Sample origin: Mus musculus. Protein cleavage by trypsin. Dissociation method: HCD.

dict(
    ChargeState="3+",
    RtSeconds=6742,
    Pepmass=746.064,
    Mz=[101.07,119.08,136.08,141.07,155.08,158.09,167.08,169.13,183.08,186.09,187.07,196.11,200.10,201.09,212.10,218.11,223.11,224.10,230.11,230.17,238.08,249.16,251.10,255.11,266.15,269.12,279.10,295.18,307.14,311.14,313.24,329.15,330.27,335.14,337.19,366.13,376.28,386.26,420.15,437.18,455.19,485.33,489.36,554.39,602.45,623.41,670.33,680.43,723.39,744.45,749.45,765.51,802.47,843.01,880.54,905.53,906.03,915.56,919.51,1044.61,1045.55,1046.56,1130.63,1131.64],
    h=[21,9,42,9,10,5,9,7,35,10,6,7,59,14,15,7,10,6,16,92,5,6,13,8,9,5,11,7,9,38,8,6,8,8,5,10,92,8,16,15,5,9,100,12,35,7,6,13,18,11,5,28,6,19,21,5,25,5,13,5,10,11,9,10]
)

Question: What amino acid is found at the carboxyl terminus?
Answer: K, lysine.

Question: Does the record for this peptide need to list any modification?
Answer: Yes, the peptide carries acetylation on the N-terminus, phosphorylation on S5, a TMT 6/10/11-plex tag on K8 and a TMT 6/10/11-plex tag on K15.

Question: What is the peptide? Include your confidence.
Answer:
#1 [Acetyl]-GTQGS[Phospho]PVK[TMT6plex]SYDYLLK[TMT6plex] - 99%

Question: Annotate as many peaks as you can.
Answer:
376.28: y1 +K[TMT6plex]
489.36: y2 +L
602.45: y3 +L
765.51: y4 +Y
880.54: y5 +D
1130.63: y7 +SY
744.45: y8^2 +K[TMT6plex]
201.09: b2 +[Acetyl]-GT
329.15: b3 +Q
905.53: y12-H3PO4^2
183.08: b2-H2O
311.14: b3-H2O
455.19: b5-H3PO4
158.09: int(QG-CO)
186.09: int(QG)
212.10: int(TQ-H2O)
223.11: int(SY-CO)
230.11: int(TQ)
251.10: int(SY)
279.10: int(YD)
366.13: int(SYD)
554.39: int(PVK[TMT6plex])
723.39: int(K[TMT6plex]SYD)
919.51: int(PVK[TMT6plex]SYD)
101.07: Q immonium
136.08: Y immonium
230.17: whole tag
1131.64: y7 13C

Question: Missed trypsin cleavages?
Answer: The enzyme failed to cut after K8, giving a count of 1.

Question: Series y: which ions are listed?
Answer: y1, y2, y3, y4, y5, y7 and y8.

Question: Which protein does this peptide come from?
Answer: Ras-related protein Rab-40C (Rab40c, Q8VHQ4), residues 2 to 16.

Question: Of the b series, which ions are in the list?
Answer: b2 and b3.